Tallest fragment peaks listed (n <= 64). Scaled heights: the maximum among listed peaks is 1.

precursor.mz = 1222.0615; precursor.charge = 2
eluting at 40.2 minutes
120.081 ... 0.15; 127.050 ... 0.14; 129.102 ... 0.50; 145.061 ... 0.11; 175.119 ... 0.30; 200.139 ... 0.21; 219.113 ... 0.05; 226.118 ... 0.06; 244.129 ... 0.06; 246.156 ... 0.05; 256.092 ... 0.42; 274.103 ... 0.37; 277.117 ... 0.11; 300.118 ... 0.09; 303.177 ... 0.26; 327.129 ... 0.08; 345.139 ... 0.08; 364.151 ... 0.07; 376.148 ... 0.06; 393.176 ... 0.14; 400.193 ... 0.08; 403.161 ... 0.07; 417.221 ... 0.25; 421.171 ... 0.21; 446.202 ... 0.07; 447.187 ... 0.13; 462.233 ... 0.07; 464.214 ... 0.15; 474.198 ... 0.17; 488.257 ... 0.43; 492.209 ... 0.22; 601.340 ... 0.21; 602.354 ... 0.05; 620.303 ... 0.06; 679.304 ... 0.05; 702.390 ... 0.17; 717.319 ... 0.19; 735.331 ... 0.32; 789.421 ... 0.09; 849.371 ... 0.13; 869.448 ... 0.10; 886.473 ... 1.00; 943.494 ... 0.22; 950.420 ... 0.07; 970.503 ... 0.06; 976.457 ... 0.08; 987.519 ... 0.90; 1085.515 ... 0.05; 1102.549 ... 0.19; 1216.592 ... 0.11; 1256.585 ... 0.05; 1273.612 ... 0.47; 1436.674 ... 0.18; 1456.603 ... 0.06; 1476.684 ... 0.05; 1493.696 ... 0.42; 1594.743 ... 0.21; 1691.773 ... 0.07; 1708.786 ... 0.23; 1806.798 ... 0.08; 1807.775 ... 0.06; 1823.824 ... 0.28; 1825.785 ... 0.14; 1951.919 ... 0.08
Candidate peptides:
- GSEFAKDNTGYGNDTPSTLANGAR, probability 99%
Modified residues: none; Calculated mass: 2442.1048 Da; Precursor mass error: +1.5 ppm; Backbone bonds with an ion: 22 of 23; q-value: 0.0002; Observed mass: 2442.108 Da
Identified fragments: y1 at 175.119, y2 at 246.156, y3 at 303.177, y4 at 417.221, y5 at 488.257, y6 at 601.340, y7 at 702.390, y8 at 789.421, y9 at 886.473, y10 at 987.519, y11 at 1102.549, y12 at 1216.592, y13 at 1273.612, y14 at 1436.674, y15 at 1493.696, y16 at 1594.743, y17 at 1708.786, y18 at 1823.824, y19 at 1951.919, y19²⁺ at 976.457, y21²⁺ at 1085.515, b2 at 145.061, b3 at 274.103, b4 at 421.171, b5 at 492.209, b6 at 620.303, b7 at 735.331, b8 at 849.371, b9 at 950.420, b14 at 1456.603, y4-NH3 at 400.193, y9-NH3 at 869.448, y10-NH3 at 970.503, y13-NH3 at 1256.585, y17-NH3 at 1691.773, y18-NH3 at 1806.798, b2-H2O at 127.050, b3-H2O at 256.092, b4-H2O at 403.161, b5-H2O at 474.198, b7-H2O at 717.319, a4 at 393.176, a5 at 464.214, int(AK) at 200.139, int(FA) at 219.113, int(KD) at 244.129, int(EF) at 277.117, int(SEF) at 364.151, int(FAKD) at 462.233, immonium F at 120.081

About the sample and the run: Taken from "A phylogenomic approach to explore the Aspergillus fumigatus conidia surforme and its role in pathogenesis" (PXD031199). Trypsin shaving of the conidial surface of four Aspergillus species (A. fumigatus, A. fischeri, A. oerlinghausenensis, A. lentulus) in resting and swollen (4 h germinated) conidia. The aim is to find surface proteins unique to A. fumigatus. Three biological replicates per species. Trypsin shaving of 1e9 conidia for 5 min at 37 C, filtered, acidified, dried; nanoLC (C18, 90 min gradient) on Q Exactive HF, Top15 DDA, positive mode. The sample: material: conidial surface peptides (trypsin shaving); medium: potato dextrose agar. Digestion enzyme: trypsin. Instrument | Q Exactive HF.